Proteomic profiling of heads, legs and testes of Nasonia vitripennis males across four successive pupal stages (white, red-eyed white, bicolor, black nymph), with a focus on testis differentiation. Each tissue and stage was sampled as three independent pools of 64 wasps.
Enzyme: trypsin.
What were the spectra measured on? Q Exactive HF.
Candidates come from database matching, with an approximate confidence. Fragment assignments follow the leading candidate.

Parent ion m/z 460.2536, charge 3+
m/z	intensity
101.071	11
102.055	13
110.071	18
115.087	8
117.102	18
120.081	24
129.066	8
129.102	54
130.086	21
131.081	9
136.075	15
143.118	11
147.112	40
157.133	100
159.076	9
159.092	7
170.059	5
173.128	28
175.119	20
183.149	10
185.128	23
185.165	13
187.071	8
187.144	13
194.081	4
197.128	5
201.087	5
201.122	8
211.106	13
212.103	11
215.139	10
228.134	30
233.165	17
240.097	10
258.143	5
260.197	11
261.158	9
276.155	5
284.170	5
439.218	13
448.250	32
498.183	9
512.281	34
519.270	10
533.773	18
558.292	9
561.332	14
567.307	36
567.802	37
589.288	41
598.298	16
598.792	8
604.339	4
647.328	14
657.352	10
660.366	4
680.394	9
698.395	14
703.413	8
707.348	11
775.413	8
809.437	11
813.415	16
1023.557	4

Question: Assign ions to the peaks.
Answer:
ion	m/z
immonium Q	101.071
immonium H	110.071
y1	175.119
b2-NH3	211.106
b2	228.134
y4	448.250
y9++	512.281
y5	561.332
y10-H2O++	567.307
y10-NH3++	567.802
y6	698.395
y7	813.415
y9	1023.557

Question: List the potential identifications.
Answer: VQQPIDHISVSR, firm

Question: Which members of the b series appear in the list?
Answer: b2.